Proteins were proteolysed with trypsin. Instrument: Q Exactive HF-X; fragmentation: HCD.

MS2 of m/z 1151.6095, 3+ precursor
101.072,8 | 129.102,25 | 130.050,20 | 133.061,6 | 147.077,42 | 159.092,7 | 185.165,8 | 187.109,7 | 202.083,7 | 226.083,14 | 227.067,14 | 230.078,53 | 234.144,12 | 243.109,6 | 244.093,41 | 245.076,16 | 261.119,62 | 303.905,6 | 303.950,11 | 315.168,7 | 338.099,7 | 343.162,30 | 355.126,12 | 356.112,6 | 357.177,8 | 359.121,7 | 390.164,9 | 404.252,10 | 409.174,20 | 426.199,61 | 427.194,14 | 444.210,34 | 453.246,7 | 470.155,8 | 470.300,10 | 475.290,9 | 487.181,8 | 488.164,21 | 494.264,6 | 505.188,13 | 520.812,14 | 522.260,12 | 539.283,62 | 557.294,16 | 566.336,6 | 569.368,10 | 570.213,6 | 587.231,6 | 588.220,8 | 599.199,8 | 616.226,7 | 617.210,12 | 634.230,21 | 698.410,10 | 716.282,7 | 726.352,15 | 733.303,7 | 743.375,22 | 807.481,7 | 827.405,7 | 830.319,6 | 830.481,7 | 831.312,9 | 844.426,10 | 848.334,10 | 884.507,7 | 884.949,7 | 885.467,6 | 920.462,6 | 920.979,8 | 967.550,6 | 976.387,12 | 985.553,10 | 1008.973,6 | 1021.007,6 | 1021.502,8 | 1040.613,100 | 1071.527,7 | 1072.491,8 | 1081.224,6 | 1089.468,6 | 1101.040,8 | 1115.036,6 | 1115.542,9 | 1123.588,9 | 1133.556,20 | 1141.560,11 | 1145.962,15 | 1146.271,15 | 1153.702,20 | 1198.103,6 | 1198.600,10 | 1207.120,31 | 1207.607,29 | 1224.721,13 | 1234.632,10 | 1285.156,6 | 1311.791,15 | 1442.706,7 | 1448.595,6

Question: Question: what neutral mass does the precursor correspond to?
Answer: Taking the proton mass 1.00728 off the m/z and then multiplying by 3 gives 3451.807 Da.

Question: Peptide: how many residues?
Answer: 32 residues in total.

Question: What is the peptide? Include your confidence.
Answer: VLKEVESVTPEHC[+57.0215]IFASNTSALPINQIAAVSK (firm)

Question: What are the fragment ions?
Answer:
y2+ +SK	234.144
y4+ +AV	404.252
y5+ +A	475.290
y8+ +NQI	830.481
y10+ +PI	1040.613
y10++	520.812
y11+ +L	1153.702
y12+ +A	1224.721
y23++	1234.632
y24++ +T	1285.156
y27++ +ESV	1442.706
b4+	470.300
b5+ +V	569.368
b6+ +E	698.410
b8+ +SV	884.507
b9+ +T	985.553
b15++	884.949
b16++ +A	920.462
b18++ +SN	1021.007
b19++ +T	1071.527
b20++ +S	1115.036
b22++ +AL	1207.120
y1-H2O+	129.102
b9-H2O+	967.550
b21-H2O++	1141.560
b22-H2O++	1198.103
b22-NH3++	1198.600
a2+	185.165
PINQ internal	453.246
imm. Q	101.072
b18++ isotope	1021.502
b20++ isotope	1115.542
Another precursor seems to contribute: DNLTLWTSDMQGDGEEQNKEALQDVEDENQ (3+, m/z 1151.16): y1+ 147.077, b2+ 230.078, y2+ 261.119, b3+ 343.162, y3+ 390.164, b4+ 444.210, y4+ 505.188, b5+ 557.294, y5+ 634.230, y6+ 733.303, b6+ 743.375, y8+ 976.387, y9+ 1089.468